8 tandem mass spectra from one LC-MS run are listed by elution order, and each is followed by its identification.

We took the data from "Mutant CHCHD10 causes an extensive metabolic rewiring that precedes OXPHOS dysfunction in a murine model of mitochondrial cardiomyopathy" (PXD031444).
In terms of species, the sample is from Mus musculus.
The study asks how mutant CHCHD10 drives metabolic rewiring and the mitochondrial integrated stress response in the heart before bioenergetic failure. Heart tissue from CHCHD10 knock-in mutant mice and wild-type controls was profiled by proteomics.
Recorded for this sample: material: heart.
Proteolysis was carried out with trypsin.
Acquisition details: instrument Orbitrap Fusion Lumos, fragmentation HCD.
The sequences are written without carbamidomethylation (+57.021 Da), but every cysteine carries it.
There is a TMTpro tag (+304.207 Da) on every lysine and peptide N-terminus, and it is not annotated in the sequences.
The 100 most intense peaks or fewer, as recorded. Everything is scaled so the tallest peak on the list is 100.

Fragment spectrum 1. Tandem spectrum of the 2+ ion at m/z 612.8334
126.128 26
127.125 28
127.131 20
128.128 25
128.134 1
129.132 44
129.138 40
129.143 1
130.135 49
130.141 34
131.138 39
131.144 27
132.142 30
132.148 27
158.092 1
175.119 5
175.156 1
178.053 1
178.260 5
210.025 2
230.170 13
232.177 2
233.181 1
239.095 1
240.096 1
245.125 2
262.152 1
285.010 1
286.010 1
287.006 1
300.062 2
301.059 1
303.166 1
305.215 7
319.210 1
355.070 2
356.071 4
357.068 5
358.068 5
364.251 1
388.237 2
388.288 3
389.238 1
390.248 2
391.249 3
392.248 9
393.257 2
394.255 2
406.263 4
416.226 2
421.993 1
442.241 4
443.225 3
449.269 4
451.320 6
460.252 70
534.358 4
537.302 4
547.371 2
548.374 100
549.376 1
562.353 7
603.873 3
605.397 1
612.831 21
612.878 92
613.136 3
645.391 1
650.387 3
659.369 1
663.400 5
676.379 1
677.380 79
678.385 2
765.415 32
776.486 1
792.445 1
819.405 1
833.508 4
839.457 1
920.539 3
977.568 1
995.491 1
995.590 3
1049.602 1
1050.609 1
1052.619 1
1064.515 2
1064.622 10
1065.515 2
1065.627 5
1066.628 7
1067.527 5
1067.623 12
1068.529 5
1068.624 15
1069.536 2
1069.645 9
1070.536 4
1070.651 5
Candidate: TMIDPTSR
Estimated probability: 99%
Alternatives: -
Marked peaks:
- 126.13: tag reporter
- 127.13: tag reporter
- 127.13: tag reporter
- 128.13: tag reporter
- 128.13: tag reporter
- 129.13: tag reporter
- 129.14: tag reporter
- 129.14: tag reporter
- 130.14: tag reporter
- 130.14: tag reporter
- 131.14: tag reporter
- 131.14: tag reporter
- 132.14: tag reporter
- 132.15: tag reporter
- 158.09: y1-NH3
- 175.12: y1
- 245.13: y2-NH3
- 262.15: y2
- 305.22: tag ion
- 406.26: b1
- 442.24: y4-H2O
- 443.23: y4-NH3
- 460.25: y4
- 537.30: b2
- 612.83: p^2
- 650.39: b3
- 765.42: b4
- 819.41: y7

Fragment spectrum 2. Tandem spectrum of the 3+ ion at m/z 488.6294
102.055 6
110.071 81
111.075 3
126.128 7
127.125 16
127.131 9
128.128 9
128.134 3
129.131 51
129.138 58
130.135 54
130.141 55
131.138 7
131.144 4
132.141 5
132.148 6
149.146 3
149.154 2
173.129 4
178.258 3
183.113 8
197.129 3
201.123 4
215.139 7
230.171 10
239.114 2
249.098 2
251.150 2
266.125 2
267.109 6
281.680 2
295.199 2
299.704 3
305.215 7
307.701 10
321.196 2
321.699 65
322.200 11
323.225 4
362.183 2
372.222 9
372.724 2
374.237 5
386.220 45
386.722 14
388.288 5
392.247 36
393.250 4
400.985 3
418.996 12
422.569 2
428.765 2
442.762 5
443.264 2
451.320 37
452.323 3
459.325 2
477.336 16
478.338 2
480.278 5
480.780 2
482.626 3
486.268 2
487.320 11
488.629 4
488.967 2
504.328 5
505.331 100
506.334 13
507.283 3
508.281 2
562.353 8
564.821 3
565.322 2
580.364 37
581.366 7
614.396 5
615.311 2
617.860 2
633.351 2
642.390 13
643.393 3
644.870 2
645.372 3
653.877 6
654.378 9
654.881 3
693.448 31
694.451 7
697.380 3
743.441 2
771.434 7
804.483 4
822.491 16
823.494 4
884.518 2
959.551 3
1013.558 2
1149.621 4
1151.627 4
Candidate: SIHELEK
Estimated probability: 99%
Alternatives: -
Marked peaks:
- 102.06: imm E
- 110.07: imm H
- 111.08: imm H+i
- 126.13: tag reporter
- 127.13: tag reporter
- 127.13: tag reporter
- 128.13: tag reporter
- 128.13: tag reporter
- 129.13: tag reporter
- 129.14: tag reporter
- 130.14: tag reporter
- 130.14: tag reporter
- 131.14: tag reporter
- 131.14: tag reporter
- 132.14: tag reporter
- 132.15: tag reporter
- 239.11: internal HE-CO
- 249.10: internal HE-H2O
- 251.15: internal IH
- 267.11: internal HE
- 281.68: y2-H2O^2
- 305.22: tag ion
- 321.70: b3^2
- 322.20: b3^2+i
- 386.22: b4^2
- 386.72: b4^2+i
- 392.25: b1
- 393.25: b1+i
- 442.76: b5^2
- 443.26: b5^2+i
- 451.32: y1
- 452.32: y1+i
- 477.34: a2
- 478.34: a2+i
- 480.28: y5^2
- 480.78: y5^2+i
- 482.63: p-H2O^3
- 488.63: p^3
- 488.97: p^3+i
- 505.33: b2
- 506.33: b2+i
- 507.28: b6^2
- 562.35: y2-H2O
- 580.36: y2
- 581.37: y2+i
- 614.40: a3
- 642.39: b3
- 643.39: b3+i
- 693.45: y3
- 694.45: y3+i
- 743.44: a4
- 771.43: b4
- 804.48: y4-H2O
- 822.49: y4
- 823.49: y4+i
- 884.52: b5
- 959.55: y5
- 1013.56: b6

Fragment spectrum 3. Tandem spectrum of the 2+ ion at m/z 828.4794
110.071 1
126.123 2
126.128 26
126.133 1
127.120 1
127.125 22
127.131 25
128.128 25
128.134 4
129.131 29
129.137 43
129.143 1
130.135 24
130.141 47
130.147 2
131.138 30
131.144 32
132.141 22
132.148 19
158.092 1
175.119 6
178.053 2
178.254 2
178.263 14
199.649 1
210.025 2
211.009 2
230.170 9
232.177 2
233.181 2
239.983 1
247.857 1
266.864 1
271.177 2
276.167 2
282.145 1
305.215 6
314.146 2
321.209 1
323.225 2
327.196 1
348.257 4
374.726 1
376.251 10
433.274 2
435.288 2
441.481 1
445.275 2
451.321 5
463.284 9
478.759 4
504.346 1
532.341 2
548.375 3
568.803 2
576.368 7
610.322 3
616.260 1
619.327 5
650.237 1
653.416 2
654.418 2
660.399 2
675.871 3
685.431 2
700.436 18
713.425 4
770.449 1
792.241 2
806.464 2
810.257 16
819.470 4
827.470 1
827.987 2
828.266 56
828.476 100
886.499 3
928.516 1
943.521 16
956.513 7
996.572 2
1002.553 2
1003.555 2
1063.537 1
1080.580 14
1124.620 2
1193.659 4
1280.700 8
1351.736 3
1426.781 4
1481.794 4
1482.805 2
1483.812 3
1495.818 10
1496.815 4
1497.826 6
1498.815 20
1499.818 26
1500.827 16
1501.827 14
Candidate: ASLHGGEPTTIIR
Estimated probability: 90%
Alternatives: -
Marked peaks:
- 110.07: imm H
- 126.12: tag reporter
- 126.13: tag reporter
- 126.13: tag reporter
- 127.12: tag reporter
- 127.13: tag reporter
- 127.13: tag reporter
- 128.13: tag reporter
- 128.13: tag reporter
- 129.13: tag reporter
- 129.14: tag reporter
- 129.14: tag reporter
- 130.14: tag reporter
- 130.14: tag reporter
- 130.15: tag reporter
- 131.14: tag reporter
- 131.14: tag reporter
- 132.14: tag reporter
- 132.15: tag reporter
- 158.09: y1-NH3
- 175.12: y1
- 271.18: y2-NH3
- 305.22: tag ion
- 348.26: a1
- 376.25: b1
- 435.29: a2
- 445.28: b2-H2O
- 463.28: b2
- 478.76: b7^2
- 548.38: a3
- 568.80: b9-H2O^2
- 576.37: b3
- 619.33: b10-H2O^2
- 675.87: b11-H2O^2
- 685.43: a4
- 700.44: y6
- 713.43: b4
- 770.45: b5
- 819.47: p-H2O^2
- 828.48: p^2
- 886.50: y8
- 928.52: a7
- 943.52: y9
- 956.51: b7
- 1080.58: y10
- 1193.66: y11
- 1280.70: y12

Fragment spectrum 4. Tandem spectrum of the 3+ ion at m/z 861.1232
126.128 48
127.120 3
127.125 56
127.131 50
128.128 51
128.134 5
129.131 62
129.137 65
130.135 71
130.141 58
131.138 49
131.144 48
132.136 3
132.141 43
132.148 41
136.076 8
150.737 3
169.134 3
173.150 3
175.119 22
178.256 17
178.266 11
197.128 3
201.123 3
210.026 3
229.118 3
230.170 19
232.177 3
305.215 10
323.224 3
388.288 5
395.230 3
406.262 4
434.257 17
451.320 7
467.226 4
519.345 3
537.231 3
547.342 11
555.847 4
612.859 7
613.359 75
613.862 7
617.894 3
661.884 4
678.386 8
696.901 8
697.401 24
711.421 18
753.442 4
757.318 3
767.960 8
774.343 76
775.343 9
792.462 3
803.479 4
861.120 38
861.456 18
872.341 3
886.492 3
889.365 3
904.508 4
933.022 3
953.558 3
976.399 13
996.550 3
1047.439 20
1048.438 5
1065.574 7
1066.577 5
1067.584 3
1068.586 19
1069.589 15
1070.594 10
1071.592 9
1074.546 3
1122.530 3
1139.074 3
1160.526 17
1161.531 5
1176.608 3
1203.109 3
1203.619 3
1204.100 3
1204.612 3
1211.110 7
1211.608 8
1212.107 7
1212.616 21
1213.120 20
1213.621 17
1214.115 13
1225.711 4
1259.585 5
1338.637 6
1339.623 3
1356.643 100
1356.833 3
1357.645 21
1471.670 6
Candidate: ELMKDPVIASDGYSYER
Estimated probability: 99%
Alternatives: -
Marked peaks:
- 126.13: tag reporter
- 127.12: tag reporter
- 127.13: tag reporter
- 127.13: tag reporter
- 128.13: tag reporter
- 128.13: tag reporter
- 129.13: tag reporter
- 129.14: tag reporter
- 130.14: tag reporter
- 130.14: tag reporter
- 131.14: tag reporter
- 131.14: tag reporter
- 132.14: tag reporter
- 132.14: tag reporter
- 132.15: tag reporter
- 136.08: imm Y
- 169.13: internal PV-CO
- 175.12: y1
- 197.13: internal PV
- 305.22: tag ion
- 406.26: a1
- 434.26: b1
- 467.23: y3
- 519.35: a2
- 537.23: y4-NH3
- 547.34: b2
- 555.85: b4^2
- 613.36: b5^2
- 613.86: b5^2+i
- 661.88: b6^2
- 678.39: b3
- 711.42: b7^2
- 757.32: y6-NH3
- 767.96: b8^2
- 774.34: y6
- 775.34: y6+i
- 792.46: internal LMKD
- 803.48: b9^2
- 861.12: p^3
- 861.46: p^3+i
- 872.34: y7-NH3
- 889.37: y7
- 904.51: b11^2
- 933.02: b12^2
- 976.40: y8
- 1047.44: y9
- 1048.44: y9+i
- 1074.55: y16^2
- 1160.53: y10
- 1161.53: y10+i
- 1225.71: b5
- 1259.59: y11
- 1338.64: y12-H2O
- 1339.62: y12-NH3
- 1356.64: y12
- 1357.65: y12+i
- 1471.67: y13

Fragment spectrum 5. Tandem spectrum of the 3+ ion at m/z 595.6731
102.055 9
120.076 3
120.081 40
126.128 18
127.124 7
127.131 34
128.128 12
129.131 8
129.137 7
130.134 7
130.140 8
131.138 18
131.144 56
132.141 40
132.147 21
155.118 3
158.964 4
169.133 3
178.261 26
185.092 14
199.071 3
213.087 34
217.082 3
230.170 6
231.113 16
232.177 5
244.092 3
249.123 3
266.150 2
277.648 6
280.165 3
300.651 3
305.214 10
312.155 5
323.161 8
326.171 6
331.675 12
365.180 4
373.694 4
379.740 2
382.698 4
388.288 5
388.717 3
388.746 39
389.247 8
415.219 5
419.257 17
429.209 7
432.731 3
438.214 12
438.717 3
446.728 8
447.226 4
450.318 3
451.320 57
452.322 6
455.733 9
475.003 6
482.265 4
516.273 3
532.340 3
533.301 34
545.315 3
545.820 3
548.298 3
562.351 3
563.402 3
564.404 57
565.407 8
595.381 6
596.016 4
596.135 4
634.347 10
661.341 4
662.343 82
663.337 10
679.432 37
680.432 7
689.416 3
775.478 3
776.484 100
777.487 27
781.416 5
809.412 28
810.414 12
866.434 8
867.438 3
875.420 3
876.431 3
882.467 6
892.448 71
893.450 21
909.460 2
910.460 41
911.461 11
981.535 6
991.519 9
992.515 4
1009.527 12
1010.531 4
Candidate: NNEFTVPDLK
Estimated probability: 99%
Alternatives: -
Marked peaks:
- 102.06: imm E
- 120.08: imm F
- 126.13: tag reporter
- 127.12: tag reporter
- 127.13: tag reporter
- 128.13: tag reporter
- 129.13: tag reporter
- 129.14: tag reporter
- 130.13: tag reporter
- 130.14: tag reporter
- 131.14: tag reporter
- 131.14: tag reporter
- 132.14: tag reporter
- 132.15: tag reporter
- 185.09: internal PD-CO
- 213.09: internal PD
- 231.11: internal FT-H2O
- 244.09: internal NE
- 249.12: internal FT
- 305.21: tag ion
- 312.16: internal VPD
- 326.17: internal PDL
- 379.74: y4-H2O^2
- 388.75: y4^2
- 389.25: y4^2+i
- 419.26: b1
- 451.32: y1
- 452.32: y1+i
- 516.27: b2-NH3
- 533.30: b2
- 564.40: y2
- 565.41: y2+i
- 634.35: a3
- 662.34: b3
- 679.43: y3
- 680.43: y3+i
- 776.48: y4
- 777.49: y4+i
- 781.42: a4
- 809.41: b4
- 810.41: b4+i
- 882.47: a5
- 892.45: b5-H2O
- 893.45: b5-H2O+i
- 910.46: b5
- 911.46: b5+i
- 981.54: a6
- 991.52: b6-H2O
- 992.52: b6-H2O+i
- 1009.53: b6
- 1010.53: b6+i

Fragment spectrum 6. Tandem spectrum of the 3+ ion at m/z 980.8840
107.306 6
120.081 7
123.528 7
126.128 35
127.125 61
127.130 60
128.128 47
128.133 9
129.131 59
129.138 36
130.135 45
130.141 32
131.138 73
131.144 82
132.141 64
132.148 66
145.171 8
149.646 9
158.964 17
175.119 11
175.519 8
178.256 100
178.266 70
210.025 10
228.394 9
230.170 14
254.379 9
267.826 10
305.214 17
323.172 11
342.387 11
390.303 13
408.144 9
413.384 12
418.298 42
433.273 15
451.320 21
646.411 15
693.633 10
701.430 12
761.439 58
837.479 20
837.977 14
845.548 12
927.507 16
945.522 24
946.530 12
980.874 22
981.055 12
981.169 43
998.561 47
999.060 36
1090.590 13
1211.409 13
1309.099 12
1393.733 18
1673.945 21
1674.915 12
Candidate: ILDDPSPPQPGEEKLAALTAGGR
Estimated probability: 90%
Alternatives: -
Marked peaks:
- 126.13: tag reporter
- 127.13: tag reporter
- 127.13: tag reporter
- 128.13: tag reporter
- 128.13: tag reporter
- 129.13: tag reporter
- 129.14: tag reporter
- 130.14: tag reporter
- 130.14: tag reporter
- 131.14: tag reporter
- 131.14: tag reporter
- 132.14: tag reporter
- 132.15: tag reporter
- 175.12: y1
- 305.21: tag ion
- 323.17: internal PPQ
- 390.30: a1
- 418.30: b1
- 646.41: b3
- 761.44: b4
- 837.48: y14^2
- 837.98: y14^2+i
- 927.51: b6-H2O
- 945.52: b6
- 946.53: b6+i
- 998.56: y17^2
- 999.06: y17^2+i
- 1673.95: y14

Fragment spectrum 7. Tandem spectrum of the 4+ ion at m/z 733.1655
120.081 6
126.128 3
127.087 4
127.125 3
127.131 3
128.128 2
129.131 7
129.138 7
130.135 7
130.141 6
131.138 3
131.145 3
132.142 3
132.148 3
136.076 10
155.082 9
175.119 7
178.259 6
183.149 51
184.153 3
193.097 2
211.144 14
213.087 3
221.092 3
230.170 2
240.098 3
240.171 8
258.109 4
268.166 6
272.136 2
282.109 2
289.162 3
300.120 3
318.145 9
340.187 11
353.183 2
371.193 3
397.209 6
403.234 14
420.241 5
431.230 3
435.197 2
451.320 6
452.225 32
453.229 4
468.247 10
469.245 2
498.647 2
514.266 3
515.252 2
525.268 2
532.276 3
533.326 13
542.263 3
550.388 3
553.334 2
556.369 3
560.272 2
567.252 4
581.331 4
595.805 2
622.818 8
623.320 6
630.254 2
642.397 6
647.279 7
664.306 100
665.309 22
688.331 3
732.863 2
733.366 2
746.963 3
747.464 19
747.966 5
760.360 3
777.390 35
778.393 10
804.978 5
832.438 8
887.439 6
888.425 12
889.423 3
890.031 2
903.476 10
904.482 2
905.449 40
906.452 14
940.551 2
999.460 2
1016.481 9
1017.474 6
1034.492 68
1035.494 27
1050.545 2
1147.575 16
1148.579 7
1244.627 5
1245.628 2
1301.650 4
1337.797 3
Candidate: DIPSDAFTGLDPLGDKEVK
Estimated probability: 90%
Alternatives: -
Marked peaks:
- 120.08: imm F
- 126.13: tag reporter
- 127.13: tag reporter
- 127.13: tag reporter
- 128.13: tag reporter
- 129.13: tag reporter
- 129.14: tag reporter
- 130.14: tag reporter
- 130.14: tag reporter
- 131.14: tag reporter
- 131.15: tag reporter
- 132.14: tag reporter
- 132.15: tag reporter
- 420.24: b1
- 451.32: y1
- 498.65: y8^3
- 533.33: b2
- 550.39: y2
- 556.37: y4^2
- 642.40: y6^2
- 747.46: y8^2
- 747.97: y8^2+i
- 804.98: y9^2
- 832.44: b5
- 890.03: y11^2
- 903.48: b6
- 904.48: b6+i
- 940.55: y12^2
- 1050.55: b7

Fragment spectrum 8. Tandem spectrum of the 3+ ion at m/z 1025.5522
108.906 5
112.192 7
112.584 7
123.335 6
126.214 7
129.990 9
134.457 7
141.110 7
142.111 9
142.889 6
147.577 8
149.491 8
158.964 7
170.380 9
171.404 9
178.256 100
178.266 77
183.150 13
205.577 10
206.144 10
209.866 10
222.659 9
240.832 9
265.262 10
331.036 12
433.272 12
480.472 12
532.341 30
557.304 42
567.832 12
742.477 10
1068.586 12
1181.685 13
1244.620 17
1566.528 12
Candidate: QVPLGPDGLPLLDGGPPLGSFADGPLDR
Estimated probability: 90%
Alternatives: -
Marked peaks:
- 433.27: b1
- 532.34: b2
- 557.30: y5
- 742.48: b4
- 1068.59: b8
- 1181.69: b9
- 1244.62: y12